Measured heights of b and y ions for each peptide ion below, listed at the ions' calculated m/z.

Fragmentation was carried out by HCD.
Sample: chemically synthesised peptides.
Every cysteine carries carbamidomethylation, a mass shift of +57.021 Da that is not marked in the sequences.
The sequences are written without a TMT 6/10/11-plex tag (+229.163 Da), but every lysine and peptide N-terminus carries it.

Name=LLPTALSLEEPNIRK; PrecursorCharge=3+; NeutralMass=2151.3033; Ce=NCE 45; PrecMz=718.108
323.2341; 20 y3++
343.2543; 999 b1
376.2757; 280 y1
428.7820; 300 y5++
456.3383; 539 b2
493.3032; 70 y6++
532.3768; 30 y2
553.3911; 10 b3
557.8245; 10 y7++
614.3666; 20 y8++
645.4609; 20 y3
654.4388; 140 b4
657.8826; 40 y9++
714.4246; 20 y10++
725.4759; 260 b5
749.9432; 30 y11++
759.5038; 10 y4
800.4670; 30 y12++
838.5599; 80 b6
848.9934; 70 y13++
856.5566; 300 y5
925.5920; 80 b7
985.5992; 100 y6
1114.6418; 100 y7
1167.7186; 20 b9
1227.7258; 70 y8
1296.7612; 30 b10
1314.7579; 160 y9
1427.8419; 60 y10
1498.8790; 40 y11
1599.9268; 30 y12
1696.9795; 30 y13

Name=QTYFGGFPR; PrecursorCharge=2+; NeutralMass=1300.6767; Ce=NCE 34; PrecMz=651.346
175.1190; 602 y1
272.1717; 476 y2
358.2288; 745 b1
419.2401; 63 y3
459.2765; 523 b2
476.2616; 79 y4
533.2831; 222 y5
622.3398; 634 b3
680.3515; 238 y6
769.4082; 270 b4
826.4297; 349 b5
843.4148; 254 y7
883.4511; 999 b6
944.4625; 491 y8
1030.5195; 301 b7

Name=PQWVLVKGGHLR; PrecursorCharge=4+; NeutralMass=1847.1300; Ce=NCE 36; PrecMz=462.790
175.1190; 160 y1
213.1346; 10 y3++
270.1561; 10 y5++
288.2030; 30 y2
299.5258; 20 y6+++
332.5486; 10 y7+++
370.2433; 20 y8+++
425.2619; 10 y3
448.7850; 300 y6++
455.2816; 589 b2
482.2834; 20 y4
498.3192; 440 y7++
539.3049; 90 y5
554.8613; 999 y8++
604.3954; 190 y9++
641.3608; 370 b3
697.4351; 30 y10++
712.4449; 20 b9++
740.4293; 120 b4
853.5134; 20 b5
952.5817; 40 b6

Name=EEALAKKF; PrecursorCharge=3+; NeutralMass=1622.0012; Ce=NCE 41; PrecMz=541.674
166.0863; 40 y1
359.2128; 629 b1
440.8047; 90 y3++
476.3232; 220 y4++
488.2554; 949 b2
523.3442; 609 y2
532.8652; 170 y5++
550.8394; 310 b6++
559.2925; 999 b3
568.3838; 430 y6++
632.9051; 430 y7++
672.3766; 959 b4
743.4137; 669 b5
880.6021; 100 y3
951.6392; 220 y4
1064.7233; 100 y5

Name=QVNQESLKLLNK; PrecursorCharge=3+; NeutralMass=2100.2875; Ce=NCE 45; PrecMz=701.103
358.2288; 999 b1
376.2757; 310 y1
457.2972; 300 b2
490.3187; 370 y2
537.3760; 30 y5++
571.3401; 260 b3
603.4027; 270 y3
637.4340; 30 y7++
693.4113; 120 b8++
699.3987; 150 b4
716.4868; 220 y4
749.9533; 40 b9++
823.0061; 40 y10++
828.4413; 250 b5
863.5168; 10 b11++
915.4733; 210 b6
1028.5574; 180 b7
1073.7446; 40 y5
1273.8608; 20 y7

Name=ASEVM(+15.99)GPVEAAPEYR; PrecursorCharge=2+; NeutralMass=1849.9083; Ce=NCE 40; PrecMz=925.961
175.1190; 440 y1
301.2073; 440 b1
338.1823; 779 y2
388.2393; 350 b2
467.2249; 20 y3
517.2819; 999 b3
564.2776; 290 y4
616.3503; 450 b4
618.2899; 80 y11++
635.3148; 130 y5
706.3519; 380 y6
763.3857; 70 b5
820.4072; 90 b6
835.3945; 80 y7
934.4629; 30 y8
1016.5284; 10 b8
1031.5156; 110 y9
1088.5371; 240 y10
1145.5710; 30 b9